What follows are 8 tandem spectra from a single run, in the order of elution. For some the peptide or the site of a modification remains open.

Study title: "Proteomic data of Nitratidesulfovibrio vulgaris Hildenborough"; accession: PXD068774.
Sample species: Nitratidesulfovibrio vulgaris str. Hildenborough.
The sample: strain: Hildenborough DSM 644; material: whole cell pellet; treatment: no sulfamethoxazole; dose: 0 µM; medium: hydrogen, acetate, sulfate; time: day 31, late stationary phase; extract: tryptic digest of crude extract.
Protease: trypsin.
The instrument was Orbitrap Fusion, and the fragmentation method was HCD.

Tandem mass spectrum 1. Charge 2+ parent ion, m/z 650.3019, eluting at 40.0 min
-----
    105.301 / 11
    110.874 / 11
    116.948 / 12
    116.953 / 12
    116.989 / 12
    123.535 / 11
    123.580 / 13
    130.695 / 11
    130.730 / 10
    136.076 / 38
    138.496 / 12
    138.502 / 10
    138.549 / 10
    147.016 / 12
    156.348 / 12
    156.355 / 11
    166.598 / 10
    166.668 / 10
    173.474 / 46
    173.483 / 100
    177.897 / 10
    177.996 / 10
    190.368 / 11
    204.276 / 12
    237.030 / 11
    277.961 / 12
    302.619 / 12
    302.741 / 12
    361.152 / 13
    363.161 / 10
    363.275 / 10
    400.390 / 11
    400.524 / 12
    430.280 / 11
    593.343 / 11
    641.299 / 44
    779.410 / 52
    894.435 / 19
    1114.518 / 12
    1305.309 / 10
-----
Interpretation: QGGYDGEYGVVR
How sure: highly likely
Could also be: none
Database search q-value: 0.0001
From protein: DNA 3'-5' helicase (DVU_0453, Q72EW5)
Residues: 347-358
Residues the ladder does not order: Q1-G2, G3-Y4, G6-E7, G9-R12
Marked peaks:
-----
    105.301 / 11 n/a
    110.874 / 11 n/a
    116.948 / 12 n/a
    116.953 / 12 n/a
    116.989 / 12 n/a
    123.535 / 11 n/a
    123.580 / 13 n/a
    130.695 / 11 n/a
    130.730 / 10 n/a
    136.076 / 38 immonium Y
    138.496 / 12 n/a
    138.502 / 10 n/a
    138.549 / 10 n/a
    147.016 / 12 n/a
    156.348 / 12 n/a
    156.355 / 11 n/a
    166.598 / 10 n/a
    166.668 / 10 n/a
    173.474 / 46 n/a
    173.483 / 100 n/a
    177.897 / 10 n/a
    177.996 / 10 n/a
    190.368 / 11 n/a
    204.276 / 12 n/a
    237.030 / 11 n/a
    277.961 / 12 n/a
    302.619 / 12 n/a
    302.741 / 12 n/a
    361.152 / 13 n/a
    363.161 / 10 n/a
    363.275 / 10 n/a
    400.390 / 11 n/a
    400.524 / 12 n/a
    430.280 / 11 y4
    593.343 / 11 y5
    641.299 / 44 precursor-H2O++
    779.410 / 52 y7
    894.435 / 19 y8
    1114.518 / 12 y10
    1305.309 / 10 n/a
-----

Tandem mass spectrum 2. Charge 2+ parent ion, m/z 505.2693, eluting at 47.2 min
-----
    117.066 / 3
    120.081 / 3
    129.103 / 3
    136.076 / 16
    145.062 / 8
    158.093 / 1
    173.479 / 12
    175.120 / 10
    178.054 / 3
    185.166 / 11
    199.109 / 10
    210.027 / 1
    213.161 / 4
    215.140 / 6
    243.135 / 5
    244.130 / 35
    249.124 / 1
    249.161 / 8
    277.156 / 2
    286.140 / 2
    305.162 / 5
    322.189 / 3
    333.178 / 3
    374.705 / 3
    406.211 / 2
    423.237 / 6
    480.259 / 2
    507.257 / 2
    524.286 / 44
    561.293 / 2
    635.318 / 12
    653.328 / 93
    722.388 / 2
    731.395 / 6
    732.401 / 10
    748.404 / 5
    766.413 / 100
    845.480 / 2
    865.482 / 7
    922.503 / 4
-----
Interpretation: SGVIETTFR
How sure: almost certain
Could also be: none
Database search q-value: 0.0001
From protein: Ketol-acid reductoisomerase (NADP(+)) (ilvC, Q72CA6)
Residues: 176-184
Residues the ladder does not order: none
Marked peaks:
-----
    117.066 / 3 a2
    120.081 / 3 immonium F
    129.103 / 3 n/a
    136.076 / 16 n/a
    145.062 / 8 b2
    158.093 / 1 y1-NH3
    173.479 / 12 n/a
    175.120 / 10 y1
    178.054 / 3 n/a
    185.166 / 11 internal-VI-CO
    199.109 / 10 n/a
    210.027 / 1 n/a
    213.161 / 4 internal-VI
    215.140 / 6 internal-IE-CO
    243.135 / 5 internal-IE
    244.130 / 35 b3
    249.124 / 1 internal-TF
    249.161 / 8 n/a
    277.156 / 2 n/a
    286.140 / 2 n/a
    305.162 / 5 y2-NH3
    322.189 / 3 y2
    333.178 / 3 n/a
    374.705 / 3 y6-H2O++
    406.211 / 2 y3-NH3
    423.237 / 6 y3
    480.259 / 2 n/a
    507.257 / 2 y4-NH3
    524.286 / 44 y4
    561.293 / 2 n/a
    635.318 / 12 y5-H2O
    653.328 / 93 y5
    722.388 / 2 n/a
    731.395 / 6 n/a
    732.401 / 10 n/a
    748.404 / 5 y6-H2O
    766.413 / 100 y6
    845.480 / 2 n/a
    865.482 / 7 y7
    922.503 / 4 y8
-----

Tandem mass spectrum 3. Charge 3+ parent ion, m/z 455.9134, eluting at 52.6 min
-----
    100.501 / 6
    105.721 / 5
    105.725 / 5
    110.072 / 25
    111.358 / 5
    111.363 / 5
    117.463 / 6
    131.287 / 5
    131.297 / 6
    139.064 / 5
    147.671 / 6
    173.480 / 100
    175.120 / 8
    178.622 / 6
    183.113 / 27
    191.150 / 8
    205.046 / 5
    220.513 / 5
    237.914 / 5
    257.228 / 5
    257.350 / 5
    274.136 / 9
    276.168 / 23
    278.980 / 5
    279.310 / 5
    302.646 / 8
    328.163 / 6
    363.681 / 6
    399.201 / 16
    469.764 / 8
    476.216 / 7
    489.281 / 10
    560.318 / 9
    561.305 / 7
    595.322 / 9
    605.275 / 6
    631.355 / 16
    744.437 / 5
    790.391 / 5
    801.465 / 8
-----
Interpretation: QVEAHGLAASNLR
How sure: almost certain
Could also be: none
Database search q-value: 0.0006
From protein: Lon protease (lon, Q72CE6)
Residues: 523-535
Residues the ladder does not order: Q1-A4, S10-L12
Marked peaks:
-----
    100.501 / 6 n/a
    105.721 / 5 n/a
    105.725 / 5 n/a
    110.072 / 25 immonium H
    111.358 / 5 n/a
    111.363 / 5 n/a
    117.463 / 6 n/a
    131.287 / 5 n/a
    131.297 / 6 n/a
    139.064 / 5 n/a
    147.671 / 6 n/a
    173.480 / 100 n/a
    175.120 / 8 y1
    178.622 / 6 n/a
    183.113 / 27 n/a
    191.150 / 8 n/a
    205.046 / 5 n/a
    220.513 / 5 n/a
    237.914 / 5 n/a
    257.228 / 5 n/a
    257.350 / 5 n/a
    274.136 / 9 b5-H2O++
    276.168 / 23 n/a
    278.980 / 5 n/a
    279.310 / 5 n/a
    302.646 / 8 b6-H2O++
    328.163 / 6 n/a
    363.681 / 6 n/a
    399.201 / 16 n/a
    469.764 / 8 y9++
    476.216 / 7 n/a
    489.281 / 10 y4
    560.318 / 9 y5
    561.305 / 7 n/a
    595.322 / 9 n/a
    605.275 / 6 b6-NH3
    631.355 / 16 y6
    744.437 / 5 y7
    790.391 / 5 n/a
    801.465 / 8 y8
-----

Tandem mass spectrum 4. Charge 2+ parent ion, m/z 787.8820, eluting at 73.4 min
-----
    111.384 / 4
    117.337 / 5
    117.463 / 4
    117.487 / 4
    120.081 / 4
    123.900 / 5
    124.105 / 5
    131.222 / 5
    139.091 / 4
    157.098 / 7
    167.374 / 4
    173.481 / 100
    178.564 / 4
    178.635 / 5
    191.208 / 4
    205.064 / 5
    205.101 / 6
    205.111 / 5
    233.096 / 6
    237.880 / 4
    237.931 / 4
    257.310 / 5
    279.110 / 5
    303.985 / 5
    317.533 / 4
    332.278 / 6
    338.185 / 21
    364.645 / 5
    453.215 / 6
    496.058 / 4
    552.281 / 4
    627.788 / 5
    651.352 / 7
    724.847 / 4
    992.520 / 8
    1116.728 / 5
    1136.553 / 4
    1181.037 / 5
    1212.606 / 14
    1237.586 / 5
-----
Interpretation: GASFGYNNLVVDYR
How sure: highly likely
Could also be: none
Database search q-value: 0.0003
From protein: 2-dehydro-3-deoxyphosphooctonate aldolase (kdsA, P61654)
Residues: 167-180
Residues the ladder does not order: G1-F4, G5-Y6, N7-L9, Y13-R14
Marked peaks:
-----
    111.384 / 4 n/a
    117.337 / 5 n/a
    117.463 / 4 n/a
    117.487 / 4 n/a
    120.081 / 4 immonium F
    123.900 / 5 n/a
    124.105 / 5 n/a
    131.222 / 5 n/a
    139.091 / 4 n/a
    157.098 / 7 n/a
    167.374 / 4 n/a
    173.481 / 100 n/a
    178.564 / 4 n/a
    178.635 / 5 n/a
    191.208 / 4 n/a
    205.064 / 5 n/a
    205.101 / 6 n/a
    205.111 / 5 n/a
    233.096 / 6 n/a
    237.880 / 4 n/a
    237.931 / 4 n/a
    257.310 / 5 n/a
    279.110 / 5 n/a
    303.985 / 5 n/a
    317.533 / 4 n/a
    332.278 / 6 n/a
    338.185 / 21 y2
    364.645 / 5 n/a
    453.215 / 6 y3
    496.058 / 4 n/a
    552.281 / 4 y4
    627.788 / 5 n/a
    651.352 / 7 y5
    724.847 / 4 n/a
    992.520 / 8 y8
    1116.728 / 5 n/a
    1136.553 / 4 n/a
    1181.037 / 5 n/a
    1212.606 / 14 y10
    1237.586 / 5 b12
-----

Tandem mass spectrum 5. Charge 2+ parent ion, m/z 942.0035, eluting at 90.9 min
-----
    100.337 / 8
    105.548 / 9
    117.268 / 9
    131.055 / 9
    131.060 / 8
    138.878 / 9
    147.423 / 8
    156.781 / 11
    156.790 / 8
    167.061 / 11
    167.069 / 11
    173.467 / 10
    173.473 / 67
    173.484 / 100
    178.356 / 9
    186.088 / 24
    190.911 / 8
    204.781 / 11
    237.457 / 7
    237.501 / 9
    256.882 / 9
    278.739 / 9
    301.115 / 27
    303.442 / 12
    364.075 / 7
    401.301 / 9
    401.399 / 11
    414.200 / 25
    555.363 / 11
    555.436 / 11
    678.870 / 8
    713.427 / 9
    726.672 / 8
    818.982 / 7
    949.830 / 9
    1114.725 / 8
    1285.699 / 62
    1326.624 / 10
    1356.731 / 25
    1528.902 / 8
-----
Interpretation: NADLIAPGQDGLYPAVLR
How sure: highly likely
Could also be: none
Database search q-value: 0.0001
From protein: Uncharacterized protein (DVU_1520, Q72BW4)
Residues: 72-89
Residues the ladder does not order: N1-A2, P7-Y13, P14-R18
Marked peaks:
-----
    100.337 / 8 n/a
    105.548 / 9 n/a
    117.268 / 9 n/a
    131.055 / 9 n/a
    131.060 / 8 n/a
    138.878 / 9 n/a
    147.423 / 8 n/a
    156.781 / 11 n/a
    156.790 / 8 n/a
    167.061 / 11 n/a
    167.069 / 11 n/a
    173.467 / 10 n/a
    173.473 / 67 n/a
    173.484 / 100 n/a
    178.356 / 9 n/a
    186.088 / 24 b2
    190.911 / 8 n/a
    204.781 / 11 n/a
    237.457 / 7 n/a
    237.501 / 9 n/a
    256.882 / 9 n/a
    278.739 / 9 n/a
    301.115 / 27 b3
    303.442 / 12 n/a
    364.075 / 7 n/a
    401.301 / 9 n/a
    401.399 / 11 n/a
    414.200 / 25 b4
    555.363 / 11 y5
    555.436 / 11 n/a
    678.870 / 8 y13++
    713.427 / 9 n/a
    726.672 / 8 n/a
    818.982 / 7 n/a
    949.830 / 9 n/a
    1114.725 / 8 n/a
    1285.699 / 62 y12
    1326.624 / 10 n/a
    1356.731 / 25 y13
    1528.902 / 8 n/a
-----

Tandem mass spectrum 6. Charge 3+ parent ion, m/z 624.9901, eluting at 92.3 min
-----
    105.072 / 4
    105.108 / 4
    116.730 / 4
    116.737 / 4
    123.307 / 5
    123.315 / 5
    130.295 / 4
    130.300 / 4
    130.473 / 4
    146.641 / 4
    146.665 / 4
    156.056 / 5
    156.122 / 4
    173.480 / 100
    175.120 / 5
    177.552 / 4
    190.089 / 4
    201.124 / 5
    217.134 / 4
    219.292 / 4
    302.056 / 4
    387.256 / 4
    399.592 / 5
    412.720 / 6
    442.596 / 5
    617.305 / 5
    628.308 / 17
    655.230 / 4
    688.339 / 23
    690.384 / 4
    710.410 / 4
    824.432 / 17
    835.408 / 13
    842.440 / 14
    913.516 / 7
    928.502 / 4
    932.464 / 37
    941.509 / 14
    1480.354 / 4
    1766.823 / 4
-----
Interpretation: RIADGDLTVPFAGEQQR
How sure: highly likely
Could also be: none
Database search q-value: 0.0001
From protein: Methyl-accepting chemotaxis protein (DVU_0591, Q72EI7)
Residues: 332-348
Residues the ladder does not order: R1-D6, L7-T8, G13-Q16
Marked peaks:
-----
    105.072 / 4 n/a
    105.108 / 4 n/a
    116.730 / 4 n/a
    116.737 / 4 n/a
    123.307 / 5 n/a
    123.315 / 5 n/a
    130.295 / 4 n/a
    130.300 / 4 n/a
    130.473 / 4 n/a
    146.641 / 4 n/a
    146.665 / 4 n/a
    156.056 / 5 n/a
    156.122 / 4 n/a
    173.480 / 100 n/a
    175.120 / 5 y1
    177.552 / 4 n/a
    190.089 / 4 n/a
    201.124 / 5 internal-TV
    217.134 / 4 n/a
    219.292 / 4 n/a
    302.056 / 4 n/a
    387.256 / 4 n/a
    399.592 / 5 n/a
    412.720 / 6 b8-H2O++
    442.596 / 5 n/a
    617.305 / 5 y5
    628.308 / 17 b6
    655.230 / 4 n/a
    688.339 / 23 y6
    690.384 / 4 n/a
    710.410 / 4 n/a
    824.432 / 17 b8-H2O
    835.408 / 13 y7
    842.440 / 14 b8
    913.516 / 7 a9
    928.502 / 4 n/a
    932.464 / 37 y8
    941.509 / 14 b9
    1480.354 / 4 n/a
    1766.823 / 4 n/a
-----

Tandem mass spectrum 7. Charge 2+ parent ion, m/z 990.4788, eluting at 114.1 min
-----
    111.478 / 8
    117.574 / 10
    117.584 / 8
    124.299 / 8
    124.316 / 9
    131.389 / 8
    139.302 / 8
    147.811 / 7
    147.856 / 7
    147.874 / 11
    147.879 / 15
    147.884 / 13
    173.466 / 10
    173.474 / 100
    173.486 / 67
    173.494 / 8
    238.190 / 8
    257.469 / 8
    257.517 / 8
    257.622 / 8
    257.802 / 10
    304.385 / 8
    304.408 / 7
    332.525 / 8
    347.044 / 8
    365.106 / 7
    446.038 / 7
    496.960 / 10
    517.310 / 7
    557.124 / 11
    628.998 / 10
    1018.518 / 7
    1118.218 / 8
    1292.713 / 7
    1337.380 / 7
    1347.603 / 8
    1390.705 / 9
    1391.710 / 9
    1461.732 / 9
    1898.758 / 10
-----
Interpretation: FDAGQAGAMLDALSDLAASR
How sure: about even
Could also be: none
Marked peaks:
-----
    111.478 / 8 n/a
    117.574 / 10 n/a
    117.584 / 8 n/a
    124.299 / 8 n/a
    124.316 / 9 n/a
    131.389 / 8 n/a
    139.302 / 8 n/a
    147.811 / 7 n/a
    147.856 / 7 n/a
    147.874 / 11 n/a
    147.879 / 15 n/a
    147.884 / 13 n/a
    173.466 / 10 n/a
    173.474 / 100 n/a
    173.486 / 67 n/a
    173.494 / 8 n/a
    238.190 / 8 n/a
    257.469 / 8 n/a
    257.517 / 8 n/a
    257.622 / 8 n/a
    257.802 / 10 n/a
    304.385 / 8 n/a
    304.408 / 7 n/a
    332.525 / 8 n/a
    347.044 / 8 n/a
    365.106 / 7 n/a
    446.038 / 7 n/a
    496.960 / 10 n/a
    517.310 / 7 y5
    557.124 / 11 n/a
    628.998 / 10 n/a
    1018.518 / 7 y10
    1118.218 / 8 n/a
    1292.713 / 7 n/a
    1337.380 / 7 n/a
    1347.603 / 8 n/a
    1390.705 / 9 y14
    1391.710 / 9 y14 13C
    1461.732 / 9 y15
    1898.758 / 10 n/a
-----

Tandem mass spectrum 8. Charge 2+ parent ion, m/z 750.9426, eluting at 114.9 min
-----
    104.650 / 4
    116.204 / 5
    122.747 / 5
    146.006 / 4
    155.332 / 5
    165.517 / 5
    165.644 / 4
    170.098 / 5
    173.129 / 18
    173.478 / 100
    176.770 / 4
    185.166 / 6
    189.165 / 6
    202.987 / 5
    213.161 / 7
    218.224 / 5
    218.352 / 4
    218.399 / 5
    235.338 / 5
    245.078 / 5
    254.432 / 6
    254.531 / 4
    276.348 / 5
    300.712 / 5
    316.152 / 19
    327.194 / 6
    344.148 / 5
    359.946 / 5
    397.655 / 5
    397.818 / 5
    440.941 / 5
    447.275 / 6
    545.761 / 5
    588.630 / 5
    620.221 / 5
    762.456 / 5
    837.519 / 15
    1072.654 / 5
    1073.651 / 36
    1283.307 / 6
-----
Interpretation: LSDIPLLAATFLAR
How sure: about even
Could also be: none
Marked peaks:
-----
    104.650 / 4 n/a
    116.204 / 5 n/a
    122.747 / 5 n/a
    146.006 / 4 n/a
    155.332 / 5 n/a
    165.517 / 5 n/a
    165.644 / 4 n/a
    170.098 / 5 n/a
    173.129 / 18 a2
    173.478 / 100 n/a
    176.770 / 4 n/a
    185.166 / 6 n/a
    189.165 / 6 n/a
    202.987 / 5 n/a
    213.161 / 7 n/a
    218.224 / 5 n/a
    218.352 / 4 n/a
    218.399 / 5 n/a
    235.338 / 5 n/a
    245.078 / 5 n/a
    254.432 / 6 n/a
    254.531 / 4 n/a
    276.348 / 5 n/a
    300.712 / 5 n/a
    316.152 / 19 b3
    327.194 / 6 n/a
    344.148 / 5 n/a
    359.946 / 5 n/a
    397.655 / 5 n/a
    397.818 / 5 n/a
    440.941 / 5 n/a
    447.275 / 6 n/a
    545.761 / 5 n/a
    588.630 / 5 n/a
    620.221 / 5 n/a
    762.456 / 5 n/a
    837.519 / 15 n/a
    1072.654 / 5 y10
    1073.651 / 36 n/a
    1283.307 / 6 n/a
-----